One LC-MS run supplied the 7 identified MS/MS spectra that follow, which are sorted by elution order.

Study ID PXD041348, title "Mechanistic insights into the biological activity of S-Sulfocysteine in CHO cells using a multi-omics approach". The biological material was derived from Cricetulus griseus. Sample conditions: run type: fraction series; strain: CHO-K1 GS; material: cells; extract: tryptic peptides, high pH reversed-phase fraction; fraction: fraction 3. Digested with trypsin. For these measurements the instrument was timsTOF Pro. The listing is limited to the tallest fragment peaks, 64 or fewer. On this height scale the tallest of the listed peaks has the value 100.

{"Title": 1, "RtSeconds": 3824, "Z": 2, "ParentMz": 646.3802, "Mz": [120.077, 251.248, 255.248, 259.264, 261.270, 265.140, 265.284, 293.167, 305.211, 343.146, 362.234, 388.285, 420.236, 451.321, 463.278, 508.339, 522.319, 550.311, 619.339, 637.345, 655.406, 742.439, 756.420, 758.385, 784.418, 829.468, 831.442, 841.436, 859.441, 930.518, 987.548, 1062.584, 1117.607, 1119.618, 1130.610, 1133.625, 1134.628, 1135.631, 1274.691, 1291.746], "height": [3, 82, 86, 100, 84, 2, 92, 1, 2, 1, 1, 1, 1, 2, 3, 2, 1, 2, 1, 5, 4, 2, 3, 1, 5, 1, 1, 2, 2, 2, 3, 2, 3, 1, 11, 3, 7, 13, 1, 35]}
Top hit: (tmtpro)-GTSSFGK(tmtpro) (fairly high)
Backbone bonds with an ion: 6 of 6
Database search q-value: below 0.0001
Order taken from the database: none
Marked peaks: 305.211 [intact tag], 362.234 [b1], 451.321 [y1], 463.278 [b2], 508.339 [y2], 522.319 [a3], 550.311 [b3], 619.339 [b4-H2O], 637.345 [b4], 655.406 [y3], 742.439 [y4], 756.420 [a5], 784.418 [b5], 829.468 [y5], 841.436 [b6], 930.518 [y6], 1291.746 [p]

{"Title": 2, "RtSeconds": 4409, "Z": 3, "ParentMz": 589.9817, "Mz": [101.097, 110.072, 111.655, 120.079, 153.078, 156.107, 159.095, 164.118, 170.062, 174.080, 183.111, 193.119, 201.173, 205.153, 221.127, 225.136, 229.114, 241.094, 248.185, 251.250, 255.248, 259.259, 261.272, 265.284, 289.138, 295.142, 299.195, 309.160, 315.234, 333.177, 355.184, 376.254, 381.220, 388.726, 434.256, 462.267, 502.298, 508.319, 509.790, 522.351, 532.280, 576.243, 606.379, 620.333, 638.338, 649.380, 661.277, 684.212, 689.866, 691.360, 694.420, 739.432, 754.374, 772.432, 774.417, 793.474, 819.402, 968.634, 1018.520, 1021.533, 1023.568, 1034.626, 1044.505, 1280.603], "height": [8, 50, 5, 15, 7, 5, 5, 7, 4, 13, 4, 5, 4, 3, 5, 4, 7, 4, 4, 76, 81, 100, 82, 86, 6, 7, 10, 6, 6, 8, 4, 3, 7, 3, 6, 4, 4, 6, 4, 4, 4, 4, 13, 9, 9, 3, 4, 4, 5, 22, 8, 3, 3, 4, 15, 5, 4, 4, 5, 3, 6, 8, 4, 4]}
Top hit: (tmtpro)-EWAM(ox)HVGDAK(tmtpro) (fairly high)
Backbone bonds with an ion: 5 of 9
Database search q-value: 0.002
Order taken from the database: M4-H5, V6-D8, A9-K10
Marked peaks: 110.072 [Imm-H], 388.726 [y5-NH3++], 434.256 [b1], 522.351 [y2], 620.333 [b2], 691.360 [b3], 793.474 [y5]

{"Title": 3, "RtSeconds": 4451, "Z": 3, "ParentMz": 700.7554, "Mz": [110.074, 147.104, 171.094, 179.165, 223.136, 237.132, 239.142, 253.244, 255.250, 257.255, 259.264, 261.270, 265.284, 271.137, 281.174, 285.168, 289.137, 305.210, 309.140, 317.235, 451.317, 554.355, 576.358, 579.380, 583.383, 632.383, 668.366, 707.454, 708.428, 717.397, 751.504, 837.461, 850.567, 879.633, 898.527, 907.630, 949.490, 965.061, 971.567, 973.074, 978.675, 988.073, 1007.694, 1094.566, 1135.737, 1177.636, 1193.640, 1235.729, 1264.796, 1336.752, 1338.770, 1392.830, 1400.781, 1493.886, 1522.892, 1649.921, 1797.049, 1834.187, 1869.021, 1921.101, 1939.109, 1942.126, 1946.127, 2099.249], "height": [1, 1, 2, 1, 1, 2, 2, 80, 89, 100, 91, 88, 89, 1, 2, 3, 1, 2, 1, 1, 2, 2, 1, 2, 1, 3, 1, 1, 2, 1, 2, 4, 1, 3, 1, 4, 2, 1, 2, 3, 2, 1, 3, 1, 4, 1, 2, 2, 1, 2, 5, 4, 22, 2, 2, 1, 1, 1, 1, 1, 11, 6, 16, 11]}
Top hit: (tmtpro)-K(tmtpro)GIVEQEEQK(tmtpro) (fairly high)
Backbone bonds with an ion: 7 of 9
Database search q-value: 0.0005
Order taken from the database: K1-I3
Marked peaks: 451.317 [y1], 579.380 [y2], 708.428 [y3], 837.461 [y4], 879.633 [a3], 907.630 [b3], 1094.566 [y6], 1135.737 [b5], 1193.640 [y7], 1392.830 [b7], 1649.921 [b9]

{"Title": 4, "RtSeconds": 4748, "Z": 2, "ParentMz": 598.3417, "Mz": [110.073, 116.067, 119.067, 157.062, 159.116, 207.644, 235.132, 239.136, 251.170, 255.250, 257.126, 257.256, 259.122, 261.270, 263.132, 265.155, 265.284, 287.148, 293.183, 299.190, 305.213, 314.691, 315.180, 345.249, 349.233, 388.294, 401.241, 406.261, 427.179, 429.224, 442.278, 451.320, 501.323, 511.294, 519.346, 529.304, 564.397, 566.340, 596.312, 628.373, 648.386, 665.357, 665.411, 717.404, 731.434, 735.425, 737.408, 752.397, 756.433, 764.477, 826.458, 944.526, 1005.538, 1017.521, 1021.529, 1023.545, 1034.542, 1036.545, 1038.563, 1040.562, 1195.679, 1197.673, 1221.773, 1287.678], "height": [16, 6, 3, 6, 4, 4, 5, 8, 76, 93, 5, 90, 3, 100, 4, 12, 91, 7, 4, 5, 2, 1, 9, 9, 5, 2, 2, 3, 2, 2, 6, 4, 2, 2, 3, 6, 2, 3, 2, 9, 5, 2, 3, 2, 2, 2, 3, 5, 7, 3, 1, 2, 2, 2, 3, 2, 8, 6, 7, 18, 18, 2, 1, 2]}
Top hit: (tmtpro)-C(cam)SLSLVGR (fairly high)
Backbone bonds with an ion: 3 of 7
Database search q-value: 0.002
Order taken from the database: S2-L3, L5-R8
Marked peaks: 305.213 [intact tag], 665.357 [b3], 731.434 [y7], 752.397 [b4], 1195.679 [p]

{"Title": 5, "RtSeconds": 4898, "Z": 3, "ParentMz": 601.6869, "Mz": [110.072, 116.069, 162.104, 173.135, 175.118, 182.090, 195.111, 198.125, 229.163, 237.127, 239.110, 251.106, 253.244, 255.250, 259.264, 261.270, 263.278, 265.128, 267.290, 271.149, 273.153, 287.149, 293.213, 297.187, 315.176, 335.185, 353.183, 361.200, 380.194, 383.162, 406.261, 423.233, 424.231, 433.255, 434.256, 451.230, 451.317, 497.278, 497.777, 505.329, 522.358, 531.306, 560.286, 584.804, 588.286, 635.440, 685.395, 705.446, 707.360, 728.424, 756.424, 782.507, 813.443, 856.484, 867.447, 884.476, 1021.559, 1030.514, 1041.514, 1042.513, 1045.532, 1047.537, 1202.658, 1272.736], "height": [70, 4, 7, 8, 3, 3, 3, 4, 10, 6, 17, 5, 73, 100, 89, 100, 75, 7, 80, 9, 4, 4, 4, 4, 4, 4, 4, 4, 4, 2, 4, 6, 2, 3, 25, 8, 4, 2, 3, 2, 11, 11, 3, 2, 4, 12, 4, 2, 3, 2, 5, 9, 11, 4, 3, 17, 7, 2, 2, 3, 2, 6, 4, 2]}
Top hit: (tmtpro)-EPPQGAHFLAK(tmtpro) (high)
Backbone bonds with an ion: 9 of 10
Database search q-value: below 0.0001
Order taken from the database: P3-Q4
Marked peaks: 110.072 [Imm-H], 380.194 [PPQG internal], 406.261 [a1], 434.256 [b1], 451.230 [PPQGA internal], 451.317 [y1], 505.329 [y2-NH3], 522.358 [y2], 531.306 [b2], 584.804 [b8++], 588.286 [PPQGAH internal], 635.440 [y3], 685.395 [y10++], 728.424 [a4], 756.424 [b4], 782.507 [y4], 813.443 [b5], 856.484 [a6], 867.447 [b6-NH3], 884.476 [b6], 1272.736 [y9]

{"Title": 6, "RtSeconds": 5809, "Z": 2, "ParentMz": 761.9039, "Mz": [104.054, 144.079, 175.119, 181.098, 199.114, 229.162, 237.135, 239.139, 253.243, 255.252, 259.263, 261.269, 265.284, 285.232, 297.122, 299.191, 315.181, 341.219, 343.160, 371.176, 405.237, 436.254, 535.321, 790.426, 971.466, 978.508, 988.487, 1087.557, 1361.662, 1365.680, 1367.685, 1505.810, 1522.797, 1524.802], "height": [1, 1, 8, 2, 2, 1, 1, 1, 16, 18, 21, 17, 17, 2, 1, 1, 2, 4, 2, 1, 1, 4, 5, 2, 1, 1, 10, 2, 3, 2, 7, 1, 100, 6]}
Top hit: (tmtpro)-MVPTGMGAGLER (fairly high)
Backbone bonds with an ion: 4 of 11
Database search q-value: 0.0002
Order taken from the database: P3-G7, A8-E11
Marked peaks: 104.054 [Imm-M], 175.119 [y1], 436.254 [b1], 535.321 [b2], 971.466 [y10-NH3], 978.508 [b7], 988.487 [y10], 1087.557 [y11], 1522.797 [p]

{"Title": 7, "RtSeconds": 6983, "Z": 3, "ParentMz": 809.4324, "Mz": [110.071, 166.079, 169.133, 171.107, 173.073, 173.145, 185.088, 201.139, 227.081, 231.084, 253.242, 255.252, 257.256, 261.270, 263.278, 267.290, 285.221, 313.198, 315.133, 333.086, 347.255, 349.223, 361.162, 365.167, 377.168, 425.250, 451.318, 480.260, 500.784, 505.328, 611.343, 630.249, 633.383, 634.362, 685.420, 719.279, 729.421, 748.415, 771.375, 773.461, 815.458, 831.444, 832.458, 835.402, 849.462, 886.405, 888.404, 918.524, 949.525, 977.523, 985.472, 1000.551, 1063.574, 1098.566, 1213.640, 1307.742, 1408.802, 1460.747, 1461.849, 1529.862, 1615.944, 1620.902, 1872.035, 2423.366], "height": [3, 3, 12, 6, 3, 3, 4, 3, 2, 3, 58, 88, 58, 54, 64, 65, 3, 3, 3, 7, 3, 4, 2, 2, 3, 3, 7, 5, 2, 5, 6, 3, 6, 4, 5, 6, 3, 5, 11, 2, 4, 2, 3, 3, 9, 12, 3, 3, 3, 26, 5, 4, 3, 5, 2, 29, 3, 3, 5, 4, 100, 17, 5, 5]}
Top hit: (ac)-SSDTSQAVVTTPPLPSMPHK(tmtpro) (fairly high)
Backbone bonds with an ion: 6 of 19
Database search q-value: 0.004
Order taken from the database: S1-A7, V8-T10, P12-L14, P15-M17, P18-H19
Marked peaks: 110.071 [Imm-H], 451.318 [y1], 500.784 [y6++], 685.420 [y3], 719.279 [b7], 1000.551 [y6], 1307.742 [y9], 1408.802 [y10]